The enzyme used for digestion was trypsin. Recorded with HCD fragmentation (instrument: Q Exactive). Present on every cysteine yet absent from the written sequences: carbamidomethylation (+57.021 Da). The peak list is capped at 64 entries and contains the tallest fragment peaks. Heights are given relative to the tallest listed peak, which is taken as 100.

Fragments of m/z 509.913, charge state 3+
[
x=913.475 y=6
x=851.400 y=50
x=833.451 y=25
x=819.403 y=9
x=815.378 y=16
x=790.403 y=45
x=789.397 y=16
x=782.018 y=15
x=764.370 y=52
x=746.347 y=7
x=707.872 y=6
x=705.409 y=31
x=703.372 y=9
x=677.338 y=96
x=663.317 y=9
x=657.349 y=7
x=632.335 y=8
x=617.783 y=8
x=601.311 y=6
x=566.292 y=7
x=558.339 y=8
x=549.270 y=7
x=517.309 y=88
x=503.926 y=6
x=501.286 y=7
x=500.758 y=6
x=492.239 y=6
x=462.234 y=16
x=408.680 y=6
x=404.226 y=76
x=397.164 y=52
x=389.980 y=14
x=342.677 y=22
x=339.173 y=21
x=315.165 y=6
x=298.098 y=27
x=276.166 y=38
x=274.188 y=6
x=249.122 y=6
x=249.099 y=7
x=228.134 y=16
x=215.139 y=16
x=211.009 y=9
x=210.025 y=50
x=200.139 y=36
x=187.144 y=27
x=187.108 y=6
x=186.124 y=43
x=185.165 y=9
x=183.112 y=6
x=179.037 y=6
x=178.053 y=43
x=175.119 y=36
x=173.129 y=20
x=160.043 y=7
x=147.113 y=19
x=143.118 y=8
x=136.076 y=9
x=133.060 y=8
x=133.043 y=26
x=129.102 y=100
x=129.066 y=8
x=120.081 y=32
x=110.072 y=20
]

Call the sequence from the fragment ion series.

The precursor at m/z 509.913, charge 3+, has a neutral mass of 1526.717 Da.

y ladder, read from the C-terminal end, beginning with water plus a proton (19.018):
y1 175.119: +156.101 = R
y2 276.166: +101.047 = T
y3 404.226: +128.060 = Q
y4 517.309: +113.083 = L/I
MH+ - last y ion: 1010.42 = a stretch of undetermined residues

b series (read from the N-terminus; start 1.007, a proton):
b2 186.124: +185.117 = a mass that would fit G + K
b3 315.165: +129.041 = E
b4 462.234: +147.069 = F
b5 549.270: +87.036 = S
b6 677.338: +128.068 = Q
b7 764.370: +87.032 = S
b8 851.400: +87.030 = S

b 851.400 plus y 517.309 differs from the neutral mass plus two protons by 160.02 = C(+57.02)

Putting the steps together: [185.117]EFSQSSCLQTR. This is not a full sequence. L = Leu or Ile.

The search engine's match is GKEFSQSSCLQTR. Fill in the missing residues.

GK weighs 185.116, for the gap of 185.117.
Total: 1526.715 Da calculated, 1526.717 Da from the precursor.

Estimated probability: 99%
Explained peaks: 120.081 (Imm-F), 133.043 (Imm-C(cam)), 175.119 (y1), 186.124 (b2), 276.166 (y2), 315.165 (b3), 339.173 (y5 2+), 404.226 (y3), 462.234 (b4), 517.309 (y4), 549.270 (b5), 617.783 (b11-H2O 2+), 677.338 (b6), 746.347 (b7-H2O), 764.370 (b7), 851.400 (b8)